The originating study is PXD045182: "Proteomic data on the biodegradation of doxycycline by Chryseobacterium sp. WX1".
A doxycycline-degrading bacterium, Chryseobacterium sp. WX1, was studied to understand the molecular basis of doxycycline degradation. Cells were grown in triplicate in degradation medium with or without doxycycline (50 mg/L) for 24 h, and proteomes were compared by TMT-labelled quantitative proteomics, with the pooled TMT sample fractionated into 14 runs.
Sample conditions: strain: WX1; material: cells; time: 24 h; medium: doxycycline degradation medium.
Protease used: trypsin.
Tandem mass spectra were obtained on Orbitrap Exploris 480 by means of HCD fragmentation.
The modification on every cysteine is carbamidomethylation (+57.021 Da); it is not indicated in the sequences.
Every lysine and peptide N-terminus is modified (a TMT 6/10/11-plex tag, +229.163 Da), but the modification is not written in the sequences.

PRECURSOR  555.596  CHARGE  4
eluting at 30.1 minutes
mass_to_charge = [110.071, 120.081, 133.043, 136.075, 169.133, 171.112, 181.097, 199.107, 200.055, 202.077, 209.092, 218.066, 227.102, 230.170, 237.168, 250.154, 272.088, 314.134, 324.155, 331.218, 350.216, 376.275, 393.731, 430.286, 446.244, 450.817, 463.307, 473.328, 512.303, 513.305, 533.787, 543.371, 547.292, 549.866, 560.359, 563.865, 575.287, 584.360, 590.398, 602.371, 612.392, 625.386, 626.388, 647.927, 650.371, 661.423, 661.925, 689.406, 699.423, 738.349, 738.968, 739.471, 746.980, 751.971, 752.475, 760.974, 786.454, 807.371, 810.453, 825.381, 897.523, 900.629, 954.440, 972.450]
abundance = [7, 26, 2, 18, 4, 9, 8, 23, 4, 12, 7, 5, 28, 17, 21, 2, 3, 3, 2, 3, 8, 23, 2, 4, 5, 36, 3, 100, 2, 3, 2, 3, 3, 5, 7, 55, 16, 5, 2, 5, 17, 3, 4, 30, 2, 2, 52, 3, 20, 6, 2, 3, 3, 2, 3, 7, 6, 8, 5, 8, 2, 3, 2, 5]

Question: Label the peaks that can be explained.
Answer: y1 at 376.275, y2 at 473.328, y2++ at 237.168, y3 at 602.371, y4 at 699.423, y4++ at 350.216, y6 at 897.523, b1 at 331.218, b2 at 430.286, b3 at 543.371, b4 at 900.629, b4++ at 450.817, b6++ at 563.865, b7++ at 612.392, b8++ at 661.925, b10++ at 760.974, y3-H2O at 584.360, b10-H2O++ at 751.971, internal-PT-CO at 171.112, internal-PT-H2O at 181.097, internal-PT at 199.107, internal-PE-H2O at 209.092, internal-PE at 227.102, internal-PEP at 324.155, intact tag at 230.170, b10-H2O++ isotope at 752.475

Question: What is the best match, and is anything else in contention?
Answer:
1. TVIKPEPVPTPEPK, probability 99%
Probably co-isolated: TDEYSFVDCSPESPK/4 at m/z 555.52, with b2 at 446.244, y3 at 560.359, b3 at 575.287, y4 at 689.406, b4 at 738.349, y5 at 786.454, b5 at 825.381, b6 at 972.450